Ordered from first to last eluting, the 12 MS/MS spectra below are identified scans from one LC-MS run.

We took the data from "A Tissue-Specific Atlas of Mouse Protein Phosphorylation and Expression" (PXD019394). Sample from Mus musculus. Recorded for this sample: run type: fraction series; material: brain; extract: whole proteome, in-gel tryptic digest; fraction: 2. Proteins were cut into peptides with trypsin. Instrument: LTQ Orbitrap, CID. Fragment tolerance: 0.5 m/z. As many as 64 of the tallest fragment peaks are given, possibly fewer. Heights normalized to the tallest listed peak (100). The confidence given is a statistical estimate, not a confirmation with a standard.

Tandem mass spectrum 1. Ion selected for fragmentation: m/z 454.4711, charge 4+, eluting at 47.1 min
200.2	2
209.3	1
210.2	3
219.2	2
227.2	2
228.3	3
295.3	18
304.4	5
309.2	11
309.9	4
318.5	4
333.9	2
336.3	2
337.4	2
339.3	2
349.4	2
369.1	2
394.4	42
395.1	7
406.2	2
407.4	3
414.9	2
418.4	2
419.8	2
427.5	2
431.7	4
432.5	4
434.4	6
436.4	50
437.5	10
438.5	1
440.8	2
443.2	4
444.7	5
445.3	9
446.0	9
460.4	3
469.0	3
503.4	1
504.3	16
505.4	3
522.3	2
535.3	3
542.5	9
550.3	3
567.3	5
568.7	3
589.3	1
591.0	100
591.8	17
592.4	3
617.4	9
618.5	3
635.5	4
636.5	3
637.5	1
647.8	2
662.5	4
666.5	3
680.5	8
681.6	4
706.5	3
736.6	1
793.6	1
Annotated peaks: 469.0 [y7++] | 542.5 [y8++ +M(ox)] | 591.0 [y9++ +P] | 394.4 [y9+++] | 522.3 [b5+] | 635.5 [b6+ +L] | 617.4 [b6-H2O+] | 309.2 [b6-H2O++] | 504.3 [b9++ or b5-H2O+] | 618.5 [b6-H2O+ isotope]
Candidate: EAHAILPM(ox)QFHSFDR
How sure: 85%
PTMs: oxidation on M8
Monoisotopic mass: 1813.8570 Da

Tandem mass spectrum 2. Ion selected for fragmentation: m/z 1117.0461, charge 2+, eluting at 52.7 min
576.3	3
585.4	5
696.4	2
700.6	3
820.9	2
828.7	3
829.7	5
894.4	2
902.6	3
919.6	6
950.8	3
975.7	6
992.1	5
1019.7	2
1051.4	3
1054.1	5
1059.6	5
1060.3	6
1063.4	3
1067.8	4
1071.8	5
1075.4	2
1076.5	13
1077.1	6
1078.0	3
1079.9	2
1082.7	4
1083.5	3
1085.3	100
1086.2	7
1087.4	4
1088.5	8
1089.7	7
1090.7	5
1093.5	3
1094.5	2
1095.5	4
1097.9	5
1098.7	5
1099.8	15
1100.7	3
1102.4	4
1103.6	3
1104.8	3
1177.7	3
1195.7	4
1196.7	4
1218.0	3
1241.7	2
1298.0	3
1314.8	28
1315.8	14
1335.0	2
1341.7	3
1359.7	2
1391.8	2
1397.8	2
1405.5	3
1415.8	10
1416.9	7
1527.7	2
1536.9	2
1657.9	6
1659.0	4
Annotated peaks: 585.4 [y5+] | 700.6 [y6+ +D] | 828.7 [y7+ +Q] | 975.7 [y8+ +F] | 1088.5 [y9+ +L] | 1314.8 [y11+ +PE] | 1415.8 [y12+ +T] | 1657.9 [y14+ +NQ] | 1059.6 [y18++] | 576.3 [b5+] | 919.6 [b8+ +NQT] | 1397.8 [y12-H2O+] | 1241.7 [b11-NH3+] | 1089.7 [y9+ isotope] | 1315.8 [y11+ isotope] | 1416.9 [y12+ isotope] | 1659.0 [y14+ isotope]
Candidate: DAM(ox)LENQTPELFQDVNKPK
How sure: 99%
PTMs: oxidation on M3
Monoisotopic mass: 2232.0732 Da

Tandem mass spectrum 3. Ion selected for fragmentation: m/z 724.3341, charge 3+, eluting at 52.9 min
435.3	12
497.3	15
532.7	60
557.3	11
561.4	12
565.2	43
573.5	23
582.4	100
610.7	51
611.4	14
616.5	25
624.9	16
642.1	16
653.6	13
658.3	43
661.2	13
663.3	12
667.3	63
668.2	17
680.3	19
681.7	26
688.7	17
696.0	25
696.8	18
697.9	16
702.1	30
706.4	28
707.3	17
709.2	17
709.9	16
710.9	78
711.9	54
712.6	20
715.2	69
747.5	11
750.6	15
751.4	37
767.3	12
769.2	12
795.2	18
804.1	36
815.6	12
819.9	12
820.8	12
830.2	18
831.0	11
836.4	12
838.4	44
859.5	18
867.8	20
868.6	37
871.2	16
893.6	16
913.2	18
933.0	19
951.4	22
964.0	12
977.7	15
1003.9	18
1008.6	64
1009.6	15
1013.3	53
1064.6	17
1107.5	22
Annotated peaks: 565.2 [y4+] | 751.4 [y5+ +W] | 838.4 [y6+ +S] | 951.4 [y7+ +L] | 1008.6 [y8+ +G] | 1107.5 [y9+ +V] | 497.3 [b10++] | 1064.6 [b11+ +A] | 532.7 [b11++] | 582.4 [b12++ +V] | 610.7 [b13++ +G] | 667.3 [b14++ +L] | 710.9 [b15++ +S] | 804.1 [b16++ +W] | 933.0 [b18++ +EE] | 1013.3 [b19++ +C(cam)] | 1009.6 [y8+ isotope]
Candidate: DAHLPPGSM(ox)AAVGLSWEEC(cam)K
How sure: 98%
PTMs: oxidation on M9 and carbamidomethylation on C19
Monoisotopic mass: 2169.9823 Da

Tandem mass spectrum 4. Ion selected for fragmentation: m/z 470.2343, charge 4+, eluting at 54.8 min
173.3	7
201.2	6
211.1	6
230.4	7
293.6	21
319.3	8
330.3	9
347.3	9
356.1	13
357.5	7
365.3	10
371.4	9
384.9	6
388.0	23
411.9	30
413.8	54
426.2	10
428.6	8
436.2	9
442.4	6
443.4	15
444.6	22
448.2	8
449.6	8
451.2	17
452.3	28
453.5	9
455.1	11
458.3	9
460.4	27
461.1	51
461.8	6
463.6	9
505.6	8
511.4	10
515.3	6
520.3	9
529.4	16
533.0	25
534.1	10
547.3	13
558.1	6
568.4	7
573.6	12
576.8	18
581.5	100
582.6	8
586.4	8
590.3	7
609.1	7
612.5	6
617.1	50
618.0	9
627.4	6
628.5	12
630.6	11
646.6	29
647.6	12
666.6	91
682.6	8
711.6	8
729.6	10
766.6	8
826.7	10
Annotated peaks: 444.6 [y3+ +C(cam)HK] | 515.3 [y4+ +A] | 586.4 [y5+ +A] | 581.5 [y10++] | 617.1 [y11++ +A] | 666.6 [y12++ +V] | 766.6 [y14++ +SL] | 347.3 [b2+ +C(cam)W] | 547.3 [b4+ +SL] | 646.6 [b5+ +V] | 682.6 [b12++] | 568.4 [y5-H2O+] | 529.4 [b4-H2O+] | 628.5 [b5-H2O+] | 319.3 [a2+] | 533.0 [y9++ or b9++] | 647.6 [b5+ isotope]
Candidate: C(cam)WSLVAPHLVEAAC(cam)HK
How sure: 99%
PTMs: carbamidomethylation on C1 and carbamidomethylation on C14
Monoisotopic mass: 1876.9076 Da

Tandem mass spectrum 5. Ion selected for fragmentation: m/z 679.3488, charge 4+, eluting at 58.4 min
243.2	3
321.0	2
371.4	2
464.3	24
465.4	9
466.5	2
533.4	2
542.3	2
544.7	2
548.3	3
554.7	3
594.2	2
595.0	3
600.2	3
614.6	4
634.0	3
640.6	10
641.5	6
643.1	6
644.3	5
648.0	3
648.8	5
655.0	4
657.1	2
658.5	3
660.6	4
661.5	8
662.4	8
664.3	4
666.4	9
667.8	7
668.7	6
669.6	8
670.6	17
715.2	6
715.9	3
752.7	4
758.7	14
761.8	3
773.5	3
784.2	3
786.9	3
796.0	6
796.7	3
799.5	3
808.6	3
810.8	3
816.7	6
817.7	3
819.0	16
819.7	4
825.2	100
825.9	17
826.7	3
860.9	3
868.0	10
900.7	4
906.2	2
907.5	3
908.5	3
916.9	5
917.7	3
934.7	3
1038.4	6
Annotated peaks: 640.6 [y6+] | 667.8 [y12++] | 825.2 [y23+++] | 868.0 [y24+++ +E] | 243.2 [b2+ +LE] | 819.0 [y23-H2O+++]
Candidate: LESLESADHTPTVPTHVFIPGDVPR
How sure: 90%
PTMs: none
Monoisotopic mass: 2713.3711 Da

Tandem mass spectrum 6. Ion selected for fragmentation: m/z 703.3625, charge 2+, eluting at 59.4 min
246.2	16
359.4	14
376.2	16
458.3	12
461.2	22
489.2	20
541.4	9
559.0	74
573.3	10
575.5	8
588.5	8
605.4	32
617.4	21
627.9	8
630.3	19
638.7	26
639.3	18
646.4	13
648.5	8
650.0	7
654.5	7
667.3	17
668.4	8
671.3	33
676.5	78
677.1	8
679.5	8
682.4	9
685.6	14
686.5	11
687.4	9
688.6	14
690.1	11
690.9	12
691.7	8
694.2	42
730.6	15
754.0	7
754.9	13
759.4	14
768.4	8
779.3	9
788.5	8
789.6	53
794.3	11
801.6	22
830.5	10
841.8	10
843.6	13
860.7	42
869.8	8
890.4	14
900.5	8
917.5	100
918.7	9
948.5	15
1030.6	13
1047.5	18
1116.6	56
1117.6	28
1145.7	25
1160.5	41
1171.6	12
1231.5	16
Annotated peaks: 246.2 [y2+ +AR] | 359.4 [y3+ +I] | 458.3 [y4+ +V] | 605.4 [y5+ +M(ox)] | 676.5 [y6+ +A] | 789.6 [y7+ +L] | 917.5 [y8+ +Q] | 1030.6 [y9+ +I] | 1145.7 [y10+ +D] | 573.3 [y10++] | 376.2 [b3+ +MED] | 489.2 [b4+ +I] | 617.4 [b5+ +Q] | 730.6 [b6+ +L] | 801.6 [b7+ +A] | 948.5 [b8+ +M(ox)] | 1047.5 [b9+ +V] | 1160.5 [b10+ +I] | 900.5 [y8-NH3+] | 461.2 [a4+] | 694.2 [precursor-H2O++] | 918.7 [y8+ isotope]
Candidate: MEDIQLAM(ox)VIAR
How sure: 99%
PTMs: oxidation on M8
Monoisotopic mass: 1404.7105 Da

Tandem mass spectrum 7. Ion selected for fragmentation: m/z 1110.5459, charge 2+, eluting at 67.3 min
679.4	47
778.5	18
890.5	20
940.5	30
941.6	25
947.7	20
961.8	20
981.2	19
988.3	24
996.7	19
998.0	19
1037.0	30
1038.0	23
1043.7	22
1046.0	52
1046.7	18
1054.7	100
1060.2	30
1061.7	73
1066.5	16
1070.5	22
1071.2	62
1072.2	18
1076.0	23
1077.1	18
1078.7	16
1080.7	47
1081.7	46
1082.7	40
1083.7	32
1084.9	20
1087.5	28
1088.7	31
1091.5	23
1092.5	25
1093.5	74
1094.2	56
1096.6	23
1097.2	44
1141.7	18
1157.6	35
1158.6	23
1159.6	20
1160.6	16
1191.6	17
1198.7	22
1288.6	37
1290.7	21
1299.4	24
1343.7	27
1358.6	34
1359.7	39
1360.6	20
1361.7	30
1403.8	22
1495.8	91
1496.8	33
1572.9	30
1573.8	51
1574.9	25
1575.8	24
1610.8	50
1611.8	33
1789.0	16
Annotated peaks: 679.4 [y6+] | 778.5 [y7+ +V] | 1054.7 [y9+ +LY] | 1141.7 [y10+ +S] | 1198.7 [y11+ +G] | 1495.8 [y14+ +PVT] | 1610.8 [y15+ +D] | 947.7 [y18++ +LAV] | 1061.7 [b10-H2O+] | 1496.8 [y14+ isotope] | 1611.8 [y15+ isotope]
Candidate: YYLAVDPVTGSLYVSDTNSR
How sure: 99%
PTMs: none
Monoisotopic mass: 2219.0746 Da

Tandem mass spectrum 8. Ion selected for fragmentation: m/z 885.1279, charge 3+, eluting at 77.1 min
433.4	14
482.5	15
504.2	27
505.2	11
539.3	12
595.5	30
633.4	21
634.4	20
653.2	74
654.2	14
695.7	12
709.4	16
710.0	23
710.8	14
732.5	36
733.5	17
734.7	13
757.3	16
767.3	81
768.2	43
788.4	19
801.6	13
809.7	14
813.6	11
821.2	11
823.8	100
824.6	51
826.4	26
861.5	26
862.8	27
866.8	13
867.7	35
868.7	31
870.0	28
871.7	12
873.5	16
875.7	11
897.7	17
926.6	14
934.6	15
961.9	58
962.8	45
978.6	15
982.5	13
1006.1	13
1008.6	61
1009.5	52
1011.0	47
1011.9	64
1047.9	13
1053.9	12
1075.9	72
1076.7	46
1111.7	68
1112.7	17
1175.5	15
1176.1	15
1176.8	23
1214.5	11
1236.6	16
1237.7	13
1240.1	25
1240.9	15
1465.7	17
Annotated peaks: 433.4 [y3+ +EER] | 504.2 [y4+ +A] | 633.4 [y5+ +E] | 732.5 [y6+ +V] | 861.5 [y7+ +E] | 1008.6 [y8+ +F] | 1236.6 [y10+ +DI] | 482.5 [b9++] | 595.5 [b11++ +LI] | 653.2 [b12++ +D] | 709.4 [b13++ +I] | 767.3 [b14++ +D] | 823.8 [b15++ +I] | 961.9 [b17++ +FE] | 1011.0 [b18++ +V] | 1075.9 [b19++ +E] | 1240.1 [b22++ +AEE] | 505.2 [y4+ isotope] | 733.5 [y6+ isotope] | 1237.7 [y10+ isotope]
Candidate: TSDHRPVVALIDIDIFEVEAEER
How sure: 90%
PTMs: none
Monoisotopic mass: 2652.3395 Da

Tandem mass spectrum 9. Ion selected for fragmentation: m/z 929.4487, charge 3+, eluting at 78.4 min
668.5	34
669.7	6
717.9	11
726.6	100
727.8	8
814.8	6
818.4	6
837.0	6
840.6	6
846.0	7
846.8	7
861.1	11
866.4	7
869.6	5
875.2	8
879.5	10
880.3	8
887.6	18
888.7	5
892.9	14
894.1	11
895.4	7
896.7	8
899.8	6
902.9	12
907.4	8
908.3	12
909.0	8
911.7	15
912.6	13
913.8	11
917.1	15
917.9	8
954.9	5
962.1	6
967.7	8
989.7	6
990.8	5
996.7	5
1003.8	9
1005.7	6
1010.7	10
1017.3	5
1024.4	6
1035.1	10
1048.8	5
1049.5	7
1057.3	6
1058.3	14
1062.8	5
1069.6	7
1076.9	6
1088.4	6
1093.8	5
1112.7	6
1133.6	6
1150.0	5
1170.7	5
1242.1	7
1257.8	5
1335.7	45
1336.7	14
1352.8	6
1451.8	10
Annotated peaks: 879.5 [y7+] | 1010.7 [y8+ +M] | 1335.7 [y11+ +PDL] | 1352.8 [b14+] | 1451.8 [b15+ +V] | 726.6 [b15++] | 1336.7 [y11+ isotope]
Candidate: LPPLNSETGGNSANVPDLMDEFIAER
How sure: 90%
PTMs: none
Monoisotopic mass: 2785.3229 Da

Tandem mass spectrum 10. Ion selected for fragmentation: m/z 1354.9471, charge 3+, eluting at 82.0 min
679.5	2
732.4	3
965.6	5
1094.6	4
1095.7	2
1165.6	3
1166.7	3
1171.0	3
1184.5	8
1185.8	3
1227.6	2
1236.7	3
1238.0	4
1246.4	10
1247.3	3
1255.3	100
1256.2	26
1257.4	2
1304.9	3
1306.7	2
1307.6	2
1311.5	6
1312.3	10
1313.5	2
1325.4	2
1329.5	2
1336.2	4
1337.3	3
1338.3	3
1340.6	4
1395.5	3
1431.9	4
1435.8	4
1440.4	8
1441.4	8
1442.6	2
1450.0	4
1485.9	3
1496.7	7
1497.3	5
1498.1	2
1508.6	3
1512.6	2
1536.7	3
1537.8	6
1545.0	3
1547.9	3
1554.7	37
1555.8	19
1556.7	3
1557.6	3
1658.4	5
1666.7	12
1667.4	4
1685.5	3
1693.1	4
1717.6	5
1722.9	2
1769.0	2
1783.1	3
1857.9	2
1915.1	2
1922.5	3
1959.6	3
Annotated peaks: 679.5 [y6+] | 965.6 [y9+ +SQA] | 1094.6 [y10+ +E] | 1165.6 [y11+ +A] | 1236.7 [y12+ +A] | 1435.8 [y14+ +AQ] | 1171.0 [y22++] | 1255.3 [y24++ +PA] | 1440.4 [y27++ +EQI] | 1496.7 [y28++ +I] | 1666.7 [y31++ +PEI] | 1184.5 [b10+] | 1554.7 [b13+ +EQI] | 1722.9 [b15+ +PA] | 1536.7 [b13-H2O+] | 1537.8 [b13-NH3+] | 1246.4 [y24-H2O++ or y24-NH3++] | 1095.7 [y10+ isotope] | 1555.8 [b13+ isotope]
Candidate: DEQEETPEIIEQIPASESNVEEMAQAAESQANDVGFK
How sure: 90%
PTMs: none
Monoisotopic mass: 4061.8172 Da

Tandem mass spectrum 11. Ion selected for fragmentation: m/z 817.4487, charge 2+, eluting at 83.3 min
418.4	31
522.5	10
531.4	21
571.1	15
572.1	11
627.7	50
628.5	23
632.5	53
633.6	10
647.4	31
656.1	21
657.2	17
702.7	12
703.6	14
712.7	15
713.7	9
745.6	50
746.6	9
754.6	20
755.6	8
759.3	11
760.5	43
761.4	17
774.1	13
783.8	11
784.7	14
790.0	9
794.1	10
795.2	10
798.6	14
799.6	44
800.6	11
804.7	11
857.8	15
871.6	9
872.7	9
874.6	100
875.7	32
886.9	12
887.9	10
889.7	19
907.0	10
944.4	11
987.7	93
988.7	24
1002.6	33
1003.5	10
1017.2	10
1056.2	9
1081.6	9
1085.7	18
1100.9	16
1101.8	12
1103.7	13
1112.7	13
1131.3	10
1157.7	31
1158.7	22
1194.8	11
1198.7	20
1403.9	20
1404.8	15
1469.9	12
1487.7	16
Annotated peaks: 418.4 [y4+] | 531.4 [y5+ +I] | 632.5 [y6+ +T] | 745.6 [y7+ +L] | 874.6 [y8+ +E] | 987.7 [y9+ +L] | 1100.9 [y10+ +L] | 1157.7 [y11+ +G] | 1403.9 [y13+ +DM] | 702.7 [y13++] | 647.4 [b6+] | 760.5 [b7+ +L] | 1002.6 [b9+ +EL] | 1103.7 [b10+ +T] | 871.6 [b8-H2O+] | 1198.7 [b11-H2O+] | 1469.9 [b14-H2O+] | 633.6 [y6+ isotope] | 746.6 [y7+ isotope] | 761.4 [b7+ isotope] | 875.7 [y8+ isotope] | 988.7 [y9+ isotope] | 1003.5 [b9+ isotope] | 1101.8 [y10+ isotope] | 1158.7 [y11+ isotope] | 1404.8 [y13+ isotope]
Candidate: VMDMGLLELTITAVK
How sure: 99%
PTMs: none
Monoisotopic mass: 1632.8831 Da

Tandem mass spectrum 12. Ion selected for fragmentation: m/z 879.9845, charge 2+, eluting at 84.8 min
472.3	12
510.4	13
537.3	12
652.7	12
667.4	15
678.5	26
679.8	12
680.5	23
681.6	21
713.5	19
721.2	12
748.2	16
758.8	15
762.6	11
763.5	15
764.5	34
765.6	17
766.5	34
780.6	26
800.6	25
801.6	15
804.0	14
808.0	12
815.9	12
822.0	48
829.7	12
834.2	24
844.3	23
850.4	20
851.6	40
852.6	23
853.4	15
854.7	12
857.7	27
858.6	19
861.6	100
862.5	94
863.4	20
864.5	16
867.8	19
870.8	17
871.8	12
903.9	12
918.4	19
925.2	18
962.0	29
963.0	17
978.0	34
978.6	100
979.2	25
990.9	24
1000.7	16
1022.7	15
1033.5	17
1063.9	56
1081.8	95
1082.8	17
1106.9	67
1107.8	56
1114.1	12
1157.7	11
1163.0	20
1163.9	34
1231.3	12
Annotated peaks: 1081.8 [y10+] | 678.5 [b6+] | 1157.7 [b11+] | 472.3 [y4-NH3+] | 537.3 [a5+] | 1082.8 [y10+ isotope]
Candidate: FC(cam)AEGIPLLGVLVQSR
How sure: 90%
PTMs: carbamidomethylation on C2
Monoisotopic mass: 1757.9498 Da